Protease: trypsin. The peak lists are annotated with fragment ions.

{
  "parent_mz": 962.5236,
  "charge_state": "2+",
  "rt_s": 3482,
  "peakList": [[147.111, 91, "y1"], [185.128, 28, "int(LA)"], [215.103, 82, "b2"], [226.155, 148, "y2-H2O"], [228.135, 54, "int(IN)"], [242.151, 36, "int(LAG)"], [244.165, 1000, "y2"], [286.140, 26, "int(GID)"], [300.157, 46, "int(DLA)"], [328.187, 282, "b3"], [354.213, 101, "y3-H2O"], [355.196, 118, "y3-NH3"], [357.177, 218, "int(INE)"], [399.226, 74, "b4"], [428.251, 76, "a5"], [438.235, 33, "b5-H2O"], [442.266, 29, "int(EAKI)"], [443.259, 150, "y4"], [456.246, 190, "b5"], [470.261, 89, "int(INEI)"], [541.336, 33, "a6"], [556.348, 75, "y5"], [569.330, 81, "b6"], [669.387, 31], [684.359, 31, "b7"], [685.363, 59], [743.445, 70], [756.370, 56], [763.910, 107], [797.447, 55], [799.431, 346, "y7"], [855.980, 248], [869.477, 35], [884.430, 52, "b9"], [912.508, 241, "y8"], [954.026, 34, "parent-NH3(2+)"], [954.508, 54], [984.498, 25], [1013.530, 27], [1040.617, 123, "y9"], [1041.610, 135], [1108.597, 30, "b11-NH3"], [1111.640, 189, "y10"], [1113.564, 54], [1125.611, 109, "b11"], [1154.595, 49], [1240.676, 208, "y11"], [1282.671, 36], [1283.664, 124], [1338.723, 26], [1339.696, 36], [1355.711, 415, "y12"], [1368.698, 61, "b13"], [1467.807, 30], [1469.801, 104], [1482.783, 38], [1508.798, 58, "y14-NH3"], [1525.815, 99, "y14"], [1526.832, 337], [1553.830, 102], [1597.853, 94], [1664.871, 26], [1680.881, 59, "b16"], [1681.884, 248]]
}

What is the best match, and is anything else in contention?
VDLAGIDEAKINEIAQPK (prob. 99%)

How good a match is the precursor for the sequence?
Error +0.7 ppm vs. calculated m/z 962.5229.